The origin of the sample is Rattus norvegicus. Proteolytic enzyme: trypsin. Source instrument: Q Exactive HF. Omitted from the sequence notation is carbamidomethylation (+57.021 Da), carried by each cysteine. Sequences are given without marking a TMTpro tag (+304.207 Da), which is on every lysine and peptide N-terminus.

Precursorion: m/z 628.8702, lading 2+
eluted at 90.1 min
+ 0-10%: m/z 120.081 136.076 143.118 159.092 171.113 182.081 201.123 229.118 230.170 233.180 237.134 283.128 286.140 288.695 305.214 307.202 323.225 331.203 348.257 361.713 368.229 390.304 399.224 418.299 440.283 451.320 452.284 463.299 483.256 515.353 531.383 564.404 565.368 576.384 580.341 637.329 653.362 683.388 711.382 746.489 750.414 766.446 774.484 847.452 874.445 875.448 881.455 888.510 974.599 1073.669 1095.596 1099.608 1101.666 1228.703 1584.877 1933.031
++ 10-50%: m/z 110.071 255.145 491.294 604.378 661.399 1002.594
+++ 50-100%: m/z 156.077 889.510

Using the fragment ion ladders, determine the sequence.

From precursor m/z 628.8702 and charge 2+, the neutral mass comes to 1255.726 Da.

The y series goes from the C-terminus, and its starting value is water plus a proton (19.018):
y1 156.077: +137.059 = H
y2 255.145: +99.068 = V
y3 368.229: +113.084 = L/I
y4 483.256: +115.027 = D
y6 653.362: +170.106 = a mass that would fit A + V, or G + L/I
y7 766.446: +113.084 = L/I
Beyond the last y ion, up to the whole peptide (MH+): 490.29 = W with the terminal +304.21

b ladder (N-terminus first), start = proton (1.007):
b1 491.294: +490.287 = W with the terminal +304.21
b2 604.378: +113.084 = L/I
b3 661.399: +57.021 = G
b4 774.484: +113.085 = L/I
b5 889.510: +115.026 = D
b6 1002.594: +113.084 = L/I
b7 1101.666: +99.072 = V
Spacing between the final b ion and MH+ minus water: 137.06 = H

The matched peptide is WIGLDLVH, calculated mass 1255.725 Da. These steps cannot tell L from I.

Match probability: 0.99
Ions assigned:
- 110.07: Imm-H
- 143.12: IG-CO internal
- 156.08: y(1)
- 159.09: Imm-W
- 171.11: IG internal
- 201.12: LD-CO internal
- 229.12: LD internal
- 237.13: y(2)-H2O
- 255.15: y(2)
- 286.14: GLD internal
- 305.21: whole tag
- 368.23: y(3)
- 399.22: IGLD internal
- 463.30: a(1)
- 483.26: y(4)
- 491.29: b(1)
- 576.38: a(2)
- 604.38: b(2)
- 653.36: y(6)
- 661.40: b(3)
- 746.49: a(4)
- 766.45: y(7)
- 774.48: b(4)
- 889.51: b(5)
- 974.60: a(6)
- 1002.59: b(6)
- 1073.67: a(7)
- 1101.67: b(7)